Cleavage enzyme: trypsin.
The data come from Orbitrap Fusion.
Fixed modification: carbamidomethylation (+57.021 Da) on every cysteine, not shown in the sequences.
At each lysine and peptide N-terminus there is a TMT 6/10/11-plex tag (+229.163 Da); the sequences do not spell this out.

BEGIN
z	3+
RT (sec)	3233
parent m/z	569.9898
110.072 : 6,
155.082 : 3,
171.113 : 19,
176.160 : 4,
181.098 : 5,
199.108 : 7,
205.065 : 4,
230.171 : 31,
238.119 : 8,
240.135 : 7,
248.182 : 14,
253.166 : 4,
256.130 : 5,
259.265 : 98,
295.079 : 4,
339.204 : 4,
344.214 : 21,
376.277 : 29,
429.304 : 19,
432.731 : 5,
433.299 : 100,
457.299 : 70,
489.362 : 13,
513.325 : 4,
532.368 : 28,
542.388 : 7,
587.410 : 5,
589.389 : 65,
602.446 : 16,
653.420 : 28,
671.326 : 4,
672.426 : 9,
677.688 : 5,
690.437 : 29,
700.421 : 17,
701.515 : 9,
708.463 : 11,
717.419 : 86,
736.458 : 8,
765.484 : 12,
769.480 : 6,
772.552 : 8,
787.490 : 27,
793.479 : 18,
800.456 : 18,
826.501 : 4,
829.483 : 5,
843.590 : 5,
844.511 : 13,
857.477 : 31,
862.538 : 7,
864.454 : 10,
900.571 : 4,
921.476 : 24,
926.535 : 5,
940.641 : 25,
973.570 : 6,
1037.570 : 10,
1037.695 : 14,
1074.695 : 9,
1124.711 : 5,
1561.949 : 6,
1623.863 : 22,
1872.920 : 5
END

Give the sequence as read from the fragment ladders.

The precursor m/z of 569.9898 at charge 3+ translates to a neutral mass of 1706.948 Da.

Take water plus a proton (19.018) as the start and read the y series from the C-terminus:
y1 376.277: +357.259 = K(+229.16)
y2 433.299: +57.022 = G
y3 532.368: +99.069 = V
y4 589.389: +57.021 = G
y5 690.437: +101.048 = T
y6 787.490: +97.053 = P
y7 844.511: +57.021 = G
The last y ion falls 863.44 short of MH+, which corresponds to an unread stretch

Series: b; read from: N-terminus; start: a proton (1.007):
b1 344.214: +343.207 = N with the terminal +229.16
b2 457.299: +113.085 = L/I
b4 717.419: +260.120 = a gap that may be L/I + M(+15.99), or P + Y (this step gives no order)
b5 864.454: +147.035 = M(+15.99)
b6 921.476: +57.022 = G

That gives NL[gap 260.120]M(+15.99)GPTGVGK; these steps do not settle the rest. I and L are not distinguished.

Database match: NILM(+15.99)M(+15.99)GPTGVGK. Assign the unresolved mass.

260.120 = LM(+15.99) (calculated 260.119)
Whole peptide: calculated 1706.946 Da, measured 1706.948.

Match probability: 99%
Interpreted peaks: 155.082: GP internal; 171.113: PT-CO internal; 181.098: PT-H2O internal; 199.108: PT internal; 205.065: M(+15.99)G internal; 230.171: tag ion; 238.119: GPT-H2O internal; 256.130: GPT internal; 295.079: M(+15.99)M(+15.99) internal; 344.214: b(1); 376.277: y(1); 429.304: a(2); 433.299: y(2); 457.299: b(2); 532.368: y(3); 542.388: a(3); 589.389: y(4); 653.420: b(4)-CH4SO; 672.426: y(5)-H2O; 690.437: y(5); 717.419: b(4); 769.480: y(6)-H2O; 787.490: y(6); 800.456: b(5)-CH4SO; 826.501: y(7)-H2O; 844.511: y(7); 857.477: b(6)-CH4SO; 864.454: b(5); 921.476: b(6)